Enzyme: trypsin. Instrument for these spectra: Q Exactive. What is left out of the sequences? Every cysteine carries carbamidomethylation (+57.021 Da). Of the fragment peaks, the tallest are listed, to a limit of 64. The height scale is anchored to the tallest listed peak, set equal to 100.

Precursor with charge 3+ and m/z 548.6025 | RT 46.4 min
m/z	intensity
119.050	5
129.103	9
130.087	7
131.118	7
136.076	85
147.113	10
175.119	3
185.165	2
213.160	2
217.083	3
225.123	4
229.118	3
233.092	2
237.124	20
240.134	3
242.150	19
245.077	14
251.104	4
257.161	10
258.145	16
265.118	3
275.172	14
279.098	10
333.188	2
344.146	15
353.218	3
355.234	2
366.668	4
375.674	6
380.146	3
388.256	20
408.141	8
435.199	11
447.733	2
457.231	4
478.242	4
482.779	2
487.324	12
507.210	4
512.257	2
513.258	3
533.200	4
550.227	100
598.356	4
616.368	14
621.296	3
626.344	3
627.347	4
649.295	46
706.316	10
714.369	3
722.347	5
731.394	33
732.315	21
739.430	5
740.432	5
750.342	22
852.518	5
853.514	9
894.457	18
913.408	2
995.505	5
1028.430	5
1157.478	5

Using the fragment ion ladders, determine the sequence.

Precursor record: m/z 548.6025 | charge 3+ | neutral mass 1642.786 Da.

y fragments, read from the C-terminus, starting with one water and one proton (19.018):
y1 147.113: +128.095 = K
y2 275.172: +128.059 = Q
y3 388.256: +113.084 = L/I
y4 487.324: +99.068 = V
y5 616.368: +129.044 = E
y6 731.394: +115.026 = D
y7 894.457: +163.063 = Y
y8 995.505: +101.048 = T
Beyond the last y ion, up to the whole peptide (MH+): 648.29 = residues not identified by this step

b ladder as read from the N-terminus, with a proton (1.007) as the base:
b? 435.199: +434.192 = residues not identified by this step
b? 550.227: +115.028 = D
b? 649.295: +99.068 = V
b? 750.342: +101.047 = T
b? 913.408: +163.066 = Y
b? 1028.430: +115.022 = D
b? 1157.478: +129.048 = E

Sequence with mass gaps: {434.192}DVTYDEVLQK. Any L could be I.

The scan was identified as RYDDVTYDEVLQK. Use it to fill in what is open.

434.192: RYD, 434.191 by calculation
Whole peptide: calculated 1642.784 Da, measured 1642.786.

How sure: very high
Annotated peaks:
mz,ion
129.103,y1-H2O
130.087,y1-NH3
136.076,immonium Y
147.113,y1
185.165,int(VL-CO)
213.160,int(VL)
217.083,int(DE-CO)
229.118,int(EV)
237.124,int(TY-CO)
242.150,int(LQ)
245.077,int(DE)
251.104,int(YD-CO)
257.161,y2-H2O
258.145,y2-NH3
265.118,int(TY)
275.172,y2
279.098,int(YD)
344.146,int(DEV)
366.668,b6-H2O++
375.674,b6++
380.146,int(TYD)
388.256,y3
408.141,int(YDE)
435.199,b3
447.733,y7++
457.231,int(DEVL)
487.324,y4
507.210,int(YDEV)
533.200,b4-NH3
550.227,b4
598.356,y5-H2O
616.368,y5
621.296,a5
649.295,b5
714.369,y6-NH3
722.347,a6
731.394,y6
750.342,b6
894.457,y7
913.408,b7
995.505,y8
1028.430,b8
1157.478,b9